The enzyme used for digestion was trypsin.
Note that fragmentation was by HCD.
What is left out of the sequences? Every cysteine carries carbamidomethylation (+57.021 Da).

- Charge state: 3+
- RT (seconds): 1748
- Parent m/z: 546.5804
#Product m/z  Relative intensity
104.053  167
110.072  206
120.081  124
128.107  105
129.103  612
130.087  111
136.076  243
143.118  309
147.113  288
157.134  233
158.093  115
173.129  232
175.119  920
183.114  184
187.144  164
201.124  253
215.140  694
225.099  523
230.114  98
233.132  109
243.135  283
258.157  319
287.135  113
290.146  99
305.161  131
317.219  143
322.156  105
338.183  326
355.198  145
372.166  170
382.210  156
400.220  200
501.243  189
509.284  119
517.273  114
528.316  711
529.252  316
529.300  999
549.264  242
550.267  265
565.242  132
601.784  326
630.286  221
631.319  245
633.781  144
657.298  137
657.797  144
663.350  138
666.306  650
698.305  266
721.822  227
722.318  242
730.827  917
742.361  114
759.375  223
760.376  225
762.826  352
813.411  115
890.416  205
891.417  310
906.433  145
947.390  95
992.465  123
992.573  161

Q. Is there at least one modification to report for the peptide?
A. Yes. The peptide carries the following: oxidation on M12.

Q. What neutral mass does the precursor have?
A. It comes to 1636.719 Da, via (m/z − 1.00728) × 3.

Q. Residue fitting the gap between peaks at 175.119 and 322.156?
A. A gap of 147.037 fits methionine (M) with oxidation, residue mass 147.035.

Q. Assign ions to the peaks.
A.
- y1, 175.119
- y2, 322.156
- y4, 565.242
- y10^2+, 633.781
- y11^2+, 698.305
- y12^2+, 762.826
- b2, 243.135
- b7, 813.411
- y1-NH3, 158.093
- y2-CH4SO, 258.157
- y4-CH4SO, 501.243
- y5-CH4SO, 630.286
- y8-CH4SO, 947.390
- y10-CH4SO^2+, 601.784
- y11-CH4SO^2+, 666.306
- y12-CH4SO^2+, 730.827
- a2, 215.140
- M immonium, 104.053

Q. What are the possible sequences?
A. IEEVRDAMENEM[+15.9949]R (98%)

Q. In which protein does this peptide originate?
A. MICOS complex subunit MIC60 (IMMT, Q16891, Homo sapiens), residues 468 to 480.

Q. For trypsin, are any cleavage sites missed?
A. n = 1; after R5.